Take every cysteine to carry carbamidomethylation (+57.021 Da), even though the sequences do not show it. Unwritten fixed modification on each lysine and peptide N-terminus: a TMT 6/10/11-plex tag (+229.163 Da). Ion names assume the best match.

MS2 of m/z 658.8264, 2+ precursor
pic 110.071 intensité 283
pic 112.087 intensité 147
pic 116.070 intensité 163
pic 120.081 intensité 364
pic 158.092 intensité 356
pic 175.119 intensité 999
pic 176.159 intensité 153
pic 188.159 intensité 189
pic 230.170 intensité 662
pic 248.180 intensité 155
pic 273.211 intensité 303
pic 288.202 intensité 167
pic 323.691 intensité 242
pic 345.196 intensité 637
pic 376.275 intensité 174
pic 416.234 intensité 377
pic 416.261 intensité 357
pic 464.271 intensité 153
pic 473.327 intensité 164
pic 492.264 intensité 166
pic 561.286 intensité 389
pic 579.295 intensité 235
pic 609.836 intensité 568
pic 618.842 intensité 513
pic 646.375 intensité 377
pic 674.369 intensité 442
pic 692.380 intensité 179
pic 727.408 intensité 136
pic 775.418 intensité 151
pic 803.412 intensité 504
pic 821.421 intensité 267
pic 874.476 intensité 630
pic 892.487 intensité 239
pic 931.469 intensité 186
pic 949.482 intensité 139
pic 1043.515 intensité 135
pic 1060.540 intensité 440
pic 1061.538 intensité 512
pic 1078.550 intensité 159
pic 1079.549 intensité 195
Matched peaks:
y1 +R: 175.119
y2 +L: 288.202
y3 +Q: 416.261
b1 +D: 345.196
b2 +F: 492.264
y1-17: 158.092
y6-98: 727.408
y7-98: 874.476
b3-98: 561.286
b4-98: 674.369
b5-98: 803.412
b6-98: 931.469
a2: 464.271
precursor-98^2+: 609.836
immonium R-17: 112.087
immonium F: 120.081
whole tag: 230.170
ID: DFS[+79.9663]LEQLR
Conf.: secure, 99%
Mods: phosphorylation on S3
Precursor error: +0.5 ppm
Bonds covered: 5 of 7
Protein: Membrane-associated progesterone receptor component 2 (PGRMC2, O15173)

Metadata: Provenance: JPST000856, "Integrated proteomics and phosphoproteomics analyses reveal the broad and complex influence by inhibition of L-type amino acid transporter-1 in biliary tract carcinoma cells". Species sampled: Homo sapiens. Conditions of this sample: strain: KKU-100; material: biliary tract cancer cells; extract: IMAC phosphopeptide enrichment. The proteins had been digested by trypsin. Tandem mass spectra were obtained on Q Exactive.